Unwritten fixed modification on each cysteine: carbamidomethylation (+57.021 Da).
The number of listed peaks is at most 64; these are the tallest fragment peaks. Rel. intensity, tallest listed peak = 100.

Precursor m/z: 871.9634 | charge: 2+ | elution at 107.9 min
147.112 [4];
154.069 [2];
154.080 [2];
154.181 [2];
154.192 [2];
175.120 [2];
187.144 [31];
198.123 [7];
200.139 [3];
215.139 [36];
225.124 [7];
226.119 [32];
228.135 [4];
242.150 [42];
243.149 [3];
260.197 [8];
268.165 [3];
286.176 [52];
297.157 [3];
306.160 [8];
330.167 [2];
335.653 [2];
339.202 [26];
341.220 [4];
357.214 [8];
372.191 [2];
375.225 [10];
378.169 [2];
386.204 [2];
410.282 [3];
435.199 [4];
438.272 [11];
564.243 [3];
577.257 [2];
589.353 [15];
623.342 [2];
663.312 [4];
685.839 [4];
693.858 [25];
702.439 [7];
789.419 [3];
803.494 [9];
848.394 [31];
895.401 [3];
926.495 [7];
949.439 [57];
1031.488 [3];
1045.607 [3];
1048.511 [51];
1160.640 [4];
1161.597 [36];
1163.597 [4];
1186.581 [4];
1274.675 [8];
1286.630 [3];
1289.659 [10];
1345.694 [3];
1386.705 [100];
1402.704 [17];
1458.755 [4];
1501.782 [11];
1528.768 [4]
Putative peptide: TLAAPQLVTGQVEEMR
Chance of being right: 0.99
Alternative assignments: none in contention
Modified residues: none; Chemical formula: C74H127N21O25S; Calculated monoisotopic mass: 1741.9033 Da; Matched intensity: 79%; Bond coverage: 13 of 15; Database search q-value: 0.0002; Source protein: UVB-resistance protein (B9G79_06835, A0A1Z3N779); Position in protein: 558-573; Measured neutral mass: 1741.912 Da
Fragment assignments: 175.120: y1, 187.144: a2, 198.123: internal-PQ-CO, 200.139: internal-QV-CO, 215.139: b2, 226.119: internal-PQ, 228.135: internal-QV, 242.150: internal-QL, 268.165: b3-H2O, 286.176: b3, 297.157: internal-APQ, 306.160: y2, 339.202: b4-H2O, 341.220: internal-QLV, 357.214: b4, 386.204: internal-VTGQ, 435.199: y3, 438.272: internal-PQLV, 564.243: y4, 663.312: y5, 693.858: y12(2+), 848.394: y7, 949.439: y8, 1031.488: y9-NH3, 1048.511: y9, 1161.597: y10, 1289.659: y11, 1386.705: y12, 1528.768: y14

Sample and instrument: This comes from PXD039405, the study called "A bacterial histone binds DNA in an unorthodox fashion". Sample details: organism: Bdellovibrio bacteriovorus; material: cells; extract: whole cell extract; method: Q Exactive, HCD, 120 min gradient. The proteins were cleaved with trypsin. The spectra were recorded with HCD fragmentation.